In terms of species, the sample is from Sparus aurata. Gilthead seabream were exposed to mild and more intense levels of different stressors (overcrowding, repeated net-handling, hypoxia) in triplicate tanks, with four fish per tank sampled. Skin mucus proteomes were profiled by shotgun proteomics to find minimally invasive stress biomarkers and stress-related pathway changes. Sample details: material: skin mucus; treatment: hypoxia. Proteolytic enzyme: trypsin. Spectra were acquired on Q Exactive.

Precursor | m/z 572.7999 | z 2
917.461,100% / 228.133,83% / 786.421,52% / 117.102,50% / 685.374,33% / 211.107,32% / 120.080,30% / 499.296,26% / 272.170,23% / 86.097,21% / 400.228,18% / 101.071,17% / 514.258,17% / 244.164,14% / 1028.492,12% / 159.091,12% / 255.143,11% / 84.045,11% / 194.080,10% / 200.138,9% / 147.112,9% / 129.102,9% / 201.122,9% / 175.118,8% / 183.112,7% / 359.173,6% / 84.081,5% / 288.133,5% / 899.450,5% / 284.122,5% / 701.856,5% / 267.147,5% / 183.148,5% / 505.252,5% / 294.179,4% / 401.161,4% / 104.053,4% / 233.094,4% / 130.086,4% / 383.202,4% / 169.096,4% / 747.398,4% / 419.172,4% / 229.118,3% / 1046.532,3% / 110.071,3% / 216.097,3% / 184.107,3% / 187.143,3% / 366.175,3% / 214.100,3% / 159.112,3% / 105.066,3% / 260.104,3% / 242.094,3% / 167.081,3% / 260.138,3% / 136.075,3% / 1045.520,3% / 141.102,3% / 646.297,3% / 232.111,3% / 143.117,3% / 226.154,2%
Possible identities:
1) VQMTWVQPR, confident
Calculated mass: 1143.5859 Da
Precursor mass error: -0.6 ppm
Bonds covered: 8 of 8
Protein: 26S proteasome non-ATPase regulatory subunit 13 (PSMD13, A0A671WTY6)
Position in protein: 333-341
Precursor neutral mass: 1143.585 Da
Residues the ladder does not order: none
Fragment annotation: 84.045 -> immonium Q-NH3, 101.071 -> immonium Q, 104.053 -> immonium M, 159.091 -> immonium W, 175.118 -> y1, 200.138 -> a2, 211.107 -> b2-NH3, 228.133 -> b2, 232.111 -> int QM-CO, 233.094 -> int MT, 255.143 -> y2-NH3, 260.104 -> int QM, 260.138 -> int TW-CO, 272.170 -> y2, 288.133 -> int TW, 359.173 -> b3, 383.202 -> y3-NH3, 400.228 -> y3, 401.161 -> int MTW-H2O, 419.172 -> int MTW, 499.296 -> y4, 514.258 -> y8-H2O^2+, 646.297 -> b5, 685.374 -> y5, 786.421 -> y6, 899.450 -> y7-H2O, 917.461 -> y7, 1028.492 -> y8-NH3, 1045.520 -> y8, 1046.532 -> y8 isotope